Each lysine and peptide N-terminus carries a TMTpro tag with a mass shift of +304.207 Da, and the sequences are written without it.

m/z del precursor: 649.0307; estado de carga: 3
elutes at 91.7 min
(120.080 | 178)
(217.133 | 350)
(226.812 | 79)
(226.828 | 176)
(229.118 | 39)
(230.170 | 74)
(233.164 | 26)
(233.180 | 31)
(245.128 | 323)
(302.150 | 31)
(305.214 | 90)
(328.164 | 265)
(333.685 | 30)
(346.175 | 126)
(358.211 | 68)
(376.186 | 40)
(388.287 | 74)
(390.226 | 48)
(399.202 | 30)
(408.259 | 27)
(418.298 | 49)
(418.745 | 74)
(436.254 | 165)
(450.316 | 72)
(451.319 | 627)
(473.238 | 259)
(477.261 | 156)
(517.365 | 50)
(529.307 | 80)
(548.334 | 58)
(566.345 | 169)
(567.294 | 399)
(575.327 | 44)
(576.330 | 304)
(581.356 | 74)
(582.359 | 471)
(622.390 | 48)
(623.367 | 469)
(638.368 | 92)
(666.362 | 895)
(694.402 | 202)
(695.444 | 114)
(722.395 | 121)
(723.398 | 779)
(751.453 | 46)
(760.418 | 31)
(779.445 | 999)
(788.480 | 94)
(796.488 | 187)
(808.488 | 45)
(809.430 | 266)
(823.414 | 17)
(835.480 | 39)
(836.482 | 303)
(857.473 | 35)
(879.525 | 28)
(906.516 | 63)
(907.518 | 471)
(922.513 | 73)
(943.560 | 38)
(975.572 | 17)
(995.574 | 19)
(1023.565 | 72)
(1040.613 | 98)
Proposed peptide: MMVLPFLDAGDK, probability 0.99
Precursor error: -0.4 ppm; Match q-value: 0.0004; Protein's organism: Bdellovibrio bacteriovorus; Order not shown by the fragments: P5-F6
Peak labels: {"y1": 451.319, "y2": 566.345, "y3": 623.367, "y4": 694.402, "y5": 809.430, "y6": 922.513, "b1": 436.254, "b2": 567.294, "b3": 666.362, "b4": 779.445, "b6": 1023.565, "y2-18": 548.334, "a1": 408.259, "a3": 638.368, "a4": 751.453, "a6": 995.574, "internal-PF-28": 217.133, "internal-LD": 229.118, "internal-PF": 245.128, "internal-LPF": 358.211, "internal-FLD": 376.186, "internal-PFLD": 473.238, "Imm-F": 120.080, "tag ion": 305.214}
Apparently also in the isolation window: GDVFIAPFTLMK [z=3] - b2 477.261, b3 576.330, y2 582.359, y3 695.444, b4 723.398, y4 796.488, b5 836.482, b6 907.518, y5 943.560, y6 1040.613

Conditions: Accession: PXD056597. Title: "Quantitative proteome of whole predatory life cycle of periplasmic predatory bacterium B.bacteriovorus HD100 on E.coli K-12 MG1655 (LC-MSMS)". Organism of origin: Bdellovibrio bacteriovorus HD100. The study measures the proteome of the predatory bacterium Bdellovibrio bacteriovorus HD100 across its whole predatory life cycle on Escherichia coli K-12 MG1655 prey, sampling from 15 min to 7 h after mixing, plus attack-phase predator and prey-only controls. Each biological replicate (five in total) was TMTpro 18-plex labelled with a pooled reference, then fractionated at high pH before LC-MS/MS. The sample: strain: HD100 and K-12 MG1655; material: cell pellet; genotype: wild type; medium: Ca/HEPES buffer. Digestion enzyme: trypsin. Data acquired on Orbitrap Fusion Lumos.